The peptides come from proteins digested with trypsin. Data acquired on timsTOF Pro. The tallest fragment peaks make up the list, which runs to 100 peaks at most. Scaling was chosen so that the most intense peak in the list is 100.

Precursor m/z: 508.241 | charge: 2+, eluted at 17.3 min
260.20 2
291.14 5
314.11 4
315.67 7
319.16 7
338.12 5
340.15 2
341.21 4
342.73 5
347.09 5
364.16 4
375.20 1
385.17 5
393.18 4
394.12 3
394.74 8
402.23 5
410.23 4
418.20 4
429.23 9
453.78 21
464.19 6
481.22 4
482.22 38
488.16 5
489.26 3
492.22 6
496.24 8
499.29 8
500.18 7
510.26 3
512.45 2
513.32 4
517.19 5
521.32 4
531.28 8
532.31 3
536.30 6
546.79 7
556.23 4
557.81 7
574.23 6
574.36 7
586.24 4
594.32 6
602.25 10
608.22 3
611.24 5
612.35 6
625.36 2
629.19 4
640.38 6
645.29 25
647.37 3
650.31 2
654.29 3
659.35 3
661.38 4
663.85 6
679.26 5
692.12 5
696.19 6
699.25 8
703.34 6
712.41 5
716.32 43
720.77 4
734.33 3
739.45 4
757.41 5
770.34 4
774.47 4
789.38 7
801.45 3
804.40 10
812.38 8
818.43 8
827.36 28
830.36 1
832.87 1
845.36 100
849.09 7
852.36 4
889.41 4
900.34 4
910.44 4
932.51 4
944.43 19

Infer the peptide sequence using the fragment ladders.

Precursor record: m/z 508.241 | charge 2+ | neutral mass 1014.467 Da.

Reading the y ions from the C-terminus, with water plus a proton (19.018) as the start:
y? 319.16: +300.14 = a gap that fits H + Y, or N + W (order open)
y? 482.22: +163.06 = Y
y? 645.29: +163.07 = Y
y? 716.32: +71.03 = A
y? 845.36: +129.04 = E
y? 944.43: +99.07 = V
From the last y ion to the intact peptide (MH+): 71.04 = A

These singly charged ions give only part of the sequence: AVEAYY(300.14 Da).

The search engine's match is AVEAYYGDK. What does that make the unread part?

300.14 Da is GDK, whose residues add up to 300.143.
Total: 1014.466 Da calculated, 1014.467 Da from the precursor.

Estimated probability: 0.99
Interpreted peaks: 319.16 y3, 482.22 y4, 645.29 y5, 716.32 y6, 845.36 y7, 944.43 y8, 827.36 y7-H2O